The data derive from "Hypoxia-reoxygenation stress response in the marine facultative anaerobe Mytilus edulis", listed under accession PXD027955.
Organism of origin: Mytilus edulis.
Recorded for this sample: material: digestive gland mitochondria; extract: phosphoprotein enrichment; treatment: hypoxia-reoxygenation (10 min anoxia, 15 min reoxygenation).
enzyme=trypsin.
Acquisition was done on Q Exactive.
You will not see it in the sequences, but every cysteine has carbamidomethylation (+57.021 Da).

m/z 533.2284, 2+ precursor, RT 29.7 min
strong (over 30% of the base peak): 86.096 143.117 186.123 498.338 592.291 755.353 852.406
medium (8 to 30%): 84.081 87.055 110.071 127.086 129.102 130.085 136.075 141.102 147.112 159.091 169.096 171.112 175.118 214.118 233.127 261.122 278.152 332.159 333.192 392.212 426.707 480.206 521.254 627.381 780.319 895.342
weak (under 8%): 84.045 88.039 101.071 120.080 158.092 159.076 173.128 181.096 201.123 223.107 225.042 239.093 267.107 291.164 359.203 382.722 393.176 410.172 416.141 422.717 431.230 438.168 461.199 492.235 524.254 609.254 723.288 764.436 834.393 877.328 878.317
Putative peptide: GLDGNESDMK (secure, 99%)
Chemical formula: C41H68N12O19S
Bond coverage: 8 of 9
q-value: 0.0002
Protein match: SLC8A (MEDL_14092, A0A8S3QRW6)
Organism: Mytilus edulis
Precursor neutral mass: 1064.442 Da
Residues the ladder does not order: G1-L2
Assignments:
E-H2O immonium	84.045
K-NH3 immonium	84.081
L/I immonium	86.096
N immonium	87.055
D immonium	88.039
y_1-H2O	129.102
y_1-NH3	130.085
a_2	143.117
y_1	147.112
b_2	171.112
y_2-NH3	261.122
y_2	278.152
y_3	393.176
internal-DGNE	416.141
y_4	480.206
y_5	609.254
y_6	723.288
y_7	780.319
y_8-H2O	877.328
y_8-NH3	878.317
y_8	895.342